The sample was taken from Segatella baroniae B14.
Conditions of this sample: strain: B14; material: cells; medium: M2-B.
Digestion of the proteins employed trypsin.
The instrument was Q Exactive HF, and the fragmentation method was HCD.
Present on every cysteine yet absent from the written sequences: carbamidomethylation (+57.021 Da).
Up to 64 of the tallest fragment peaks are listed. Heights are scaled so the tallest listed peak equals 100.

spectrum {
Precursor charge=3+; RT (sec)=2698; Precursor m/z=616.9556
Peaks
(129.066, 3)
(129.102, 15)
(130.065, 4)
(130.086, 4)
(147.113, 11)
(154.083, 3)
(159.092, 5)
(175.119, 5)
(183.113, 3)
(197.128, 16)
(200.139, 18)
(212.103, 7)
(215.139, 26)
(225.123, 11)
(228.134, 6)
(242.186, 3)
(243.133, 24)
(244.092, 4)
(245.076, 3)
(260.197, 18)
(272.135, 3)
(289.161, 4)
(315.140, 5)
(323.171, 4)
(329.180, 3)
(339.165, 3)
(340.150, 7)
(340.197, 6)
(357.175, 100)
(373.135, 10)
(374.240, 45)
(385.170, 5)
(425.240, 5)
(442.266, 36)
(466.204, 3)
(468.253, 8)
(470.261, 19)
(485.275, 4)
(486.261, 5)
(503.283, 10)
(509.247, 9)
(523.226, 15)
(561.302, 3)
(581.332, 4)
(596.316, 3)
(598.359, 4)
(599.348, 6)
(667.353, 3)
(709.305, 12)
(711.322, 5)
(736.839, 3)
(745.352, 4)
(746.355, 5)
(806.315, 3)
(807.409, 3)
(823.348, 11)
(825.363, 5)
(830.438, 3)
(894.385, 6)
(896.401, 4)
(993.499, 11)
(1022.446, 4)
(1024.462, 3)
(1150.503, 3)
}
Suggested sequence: ELDPNKQQANW(ox)GYNR (90%)
PTMs: oxidation on W11 | Formula: C79H117N25O27 | Calculated monoisotopic mass: 1847.8551 Da | Precursor mass error: -5.5 ppm | Cleavages seen: 9 of 14 | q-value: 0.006 | Order not fixed by the main ion series: E1-L2, P4-Q7, G12-Y13
Assigned peaks:
mz,ion
215.14,a2
243.13,b2
225.12,b2-H2O
509.25,y4
340.15,b3-H2O
159.09,W immonium
175.12,y1
825.36,y6
711.32,y5
746.36,y12++
289.16,y2
896.40,y7
272.14,y2-NH3
1024.46,y8